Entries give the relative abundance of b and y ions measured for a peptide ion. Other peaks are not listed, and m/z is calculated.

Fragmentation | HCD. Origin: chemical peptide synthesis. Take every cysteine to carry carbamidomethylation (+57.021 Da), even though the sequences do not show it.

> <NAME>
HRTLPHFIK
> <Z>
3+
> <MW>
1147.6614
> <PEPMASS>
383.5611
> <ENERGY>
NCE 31
peak_mz,rel_int (%),ion
147.113,33,y1
147.587,4,b2++
198.111,12,b3++
254.653,14,b4++
260.197,8,y2
272.666,3,y4++
294.167,7,b2
303.180,43,b5++
321.192,7,y5++
371.709,100,b6++
395.215,8,b3
407.265,15,y3
445.243,19,b7++
501.785,1,b8++
508.299,55,b4
544.324,11,y4
605.352,13,b5
641.377,8,y5
742.411,21,b6

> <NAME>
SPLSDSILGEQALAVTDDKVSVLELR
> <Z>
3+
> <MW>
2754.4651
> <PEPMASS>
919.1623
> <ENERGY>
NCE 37
peak_mz,rel_int (%),ion
175.119,29,y1
185.092,86,b2
288.203,62,y2
298.176,59,b3
315.203,2,y5++
385.208,13,b4
417.246,15,y3
472.300,3,y8++
500.235,39,b5
529.814,3,y9++
530.330,26,y4
587.267,19,b6
629.398,13,y5
637.851,10,y11++
687.385,8,y12++
700.351,18,b7
716.430,66,y6
722.904,13,y13++
779.446,9,y14++
813.435,16,b8
814.965,8,y15++
815.499,44,y7
870.457,11,b9
878.994,4,y16++
943.594,61,y8
972.026,10,y18++
999.499,7,b10
1028.568,7,y19++
1058.620,41,y9
1127.558,5,b11
1173.647,32,y10
1198.595,6,b12
1274.695,100,y11
1373.763,60,y12
1444.801,74,y13
1557.885,27,y14
1628.922,18,y15
1756.980,3,y16
1886.023,2,y17
1943.044,6,y18

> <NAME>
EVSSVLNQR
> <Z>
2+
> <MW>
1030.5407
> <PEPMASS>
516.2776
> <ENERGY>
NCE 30
peak_mz,rel_int (%),ion
175.119,8,y1
229.118,17,b2
265.656,1,y4++
303.178,7,y2
315.190,2,y5++
316.150,1,b3
358.706,1,y6++
403.182,2,b4
417.220,40,y3
530.305,90,y4
629.373,27,y5
716.405,26,y6
803.437,100,y7

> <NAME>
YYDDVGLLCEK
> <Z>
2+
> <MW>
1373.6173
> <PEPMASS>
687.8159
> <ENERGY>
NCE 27
peak_mz,rel_int (%),ion
147.113,31,y1
276.155,6,y2
327.134,41,b2
436.186,32,y3
442.161,20,b3
549.270,30,y4
557.188,22,b4
606.284,7,y10++
662.354,17,y5
719.376,100,y6
818.444,45,y7
933.471,34,y8
1048.498,94,y9
1211.561,14,y10

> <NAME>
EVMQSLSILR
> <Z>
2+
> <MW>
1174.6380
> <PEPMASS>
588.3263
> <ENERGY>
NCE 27
peak_mz,rel_int (%),ion
175.119,38,y1
229.118,47,b2
288.203,25,y2
401.287,15,y3
474.271,20,y8++
488.319,30,y4
601.403,28,y5
688.435,100,y6
816.494,55,y7
947.534,74,y8

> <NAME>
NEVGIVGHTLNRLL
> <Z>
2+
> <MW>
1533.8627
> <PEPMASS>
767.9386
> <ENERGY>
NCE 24
peak_mz,rel_int (%),ion
132.102,2,y1
244.093,56,b2
245.186,2,y2
343.161,40,b3
400.183,46,b4
401.287,7,y3
433.764,2,y7++
462.275,2,y8++
511.809,7,y9++
513.267,45,b5
515.330,13,y4
568.351,6,y10++
596.862,41,y11++
612.335,21,b6
628.414,13,y5
645.849,31,b12++
646.396,93,y12++
669.357,5,b7
702.391,82,b13++
710.917,15,y13++
729.462,32,y6
806.416,16,b8
866.521,26,y7
907.463,9,b9
923.542,100,y8
1020.547,8,b10
1022.611,77,y9
1134.590,4,b11
1135.695,10,y10
1192.716,59,y11
1291.784,12,y12

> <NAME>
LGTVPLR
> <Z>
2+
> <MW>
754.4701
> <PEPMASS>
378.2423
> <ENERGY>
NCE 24
peak_mz,rel_int (%),ion
171.113,15,b2
175.119,7,y1
242.666,1,y4++
272.160,11,b3
288.203,1,y2
293.190,1,y5++
371.229,1,b4
385.256,100,y3
484.324,17,y4
585.372,34,y5
642.393,69,y6

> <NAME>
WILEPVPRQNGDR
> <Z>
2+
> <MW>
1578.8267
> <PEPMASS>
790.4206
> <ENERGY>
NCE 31
peak_mz,rel_int (%),ion
175.119,66,y1
300.171,37,b2
347.167,2,y3
413.255,12,b3
421.715,5,y7++
461.210,3,y4
496.290,2,b8++
519.776,100,y9++
542.297,8,b4
584.297,6,y10++
589.269,5,y5
640.839,19,y11++
697.381,6,y12++
738.419,3,b6
842.423,5,y7
991.572,3,b8
1038.544,7,y9
1167.587,2,y10
1280.671,3,y11
1405.722,43,b12

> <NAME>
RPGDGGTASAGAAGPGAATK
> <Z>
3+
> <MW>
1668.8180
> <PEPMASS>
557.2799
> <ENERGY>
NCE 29
peak_mz,rel_int (%),ion
147.113,3,y1
248.160,5,y2
254.161,1,b2
272.658,17,y6++
301.169,5,y7++
319.198,9,y3
321.154,4,b7++
336.687,6,y8++
356.672,8,b8++
372.206,3,y9++
390.235,3,y4
400.188,19,b9++
426.210,4,b4
435.707,15,b10++
447.256,4,y5
464.218,74,b11++
479.751,1,y12++
483.231,1,b5
499.736,43,b12++
535.255,16,b13++
540.253,3,b6
544.309,45,y6
563.765,6,b14++
601.330,100,y7
640.803,1,b16++
641.300,14,b7
672.367,66,y8
676.321,1,b17++
711.840,1,b18++
712.337,23,b8
743.405,17,y9
799.369,19,b9
800.426,51,y10
870.406,12,b10
871.463,10,y11
927.428,25,b11
958.495,5,y12
998.465,9,b12
1029.532,1,y13
1069.502,2,b13
1126.524,2,b14